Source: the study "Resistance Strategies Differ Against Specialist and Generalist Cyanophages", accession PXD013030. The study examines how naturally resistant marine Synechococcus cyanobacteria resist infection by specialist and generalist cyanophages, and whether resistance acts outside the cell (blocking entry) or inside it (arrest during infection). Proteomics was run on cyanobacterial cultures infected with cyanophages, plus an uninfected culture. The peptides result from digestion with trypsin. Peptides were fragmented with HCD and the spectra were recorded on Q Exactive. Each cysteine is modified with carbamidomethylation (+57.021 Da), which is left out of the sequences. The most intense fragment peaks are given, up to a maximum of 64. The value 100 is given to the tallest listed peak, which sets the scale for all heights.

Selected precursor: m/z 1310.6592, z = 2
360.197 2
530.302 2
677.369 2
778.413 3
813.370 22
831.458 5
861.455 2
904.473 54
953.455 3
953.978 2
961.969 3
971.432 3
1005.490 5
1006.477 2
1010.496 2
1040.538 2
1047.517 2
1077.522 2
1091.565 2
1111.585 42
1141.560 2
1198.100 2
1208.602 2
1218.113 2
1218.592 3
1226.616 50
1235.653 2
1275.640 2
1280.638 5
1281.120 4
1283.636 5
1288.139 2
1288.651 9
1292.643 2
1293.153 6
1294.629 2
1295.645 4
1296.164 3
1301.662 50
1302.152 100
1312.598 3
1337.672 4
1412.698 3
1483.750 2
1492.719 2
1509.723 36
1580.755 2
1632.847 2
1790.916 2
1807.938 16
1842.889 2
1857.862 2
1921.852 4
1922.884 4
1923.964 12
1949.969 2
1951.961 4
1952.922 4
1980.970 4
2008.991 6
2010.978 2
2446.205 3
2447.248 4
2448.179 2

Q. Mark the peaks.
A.
  360.197 y3
  530.302 y5
  677.369 y6
  778.413 y7
  1040.538 y9
  1111.585 y10
  1226.616 y11
  1283.636 y12
  1807.938 y17
  904.473 y17++
  1047.517 y20++
  1141.560 y22++
  1198.100 y23++
  813.370 b9
  971.432 b11
  1337.672 b14
  1509.723 b16
  1580.755 b17
  1842.889 b19
  2446.205 b25
  1208.602 y11-H2O
  1632.847 y15-NH3
  1790.916 y17-NH3
  1010.496 y19-NH3++
  1301.662 prec-H2O++
  1302.152 prec-NH3++

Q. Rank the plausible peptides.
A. APGITSGNDSAPLRGDAYVTFGLGQR
Confidence in the match: 99%

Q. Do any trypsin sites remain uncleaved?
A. Cleavage did not occur after R14; the total is 1.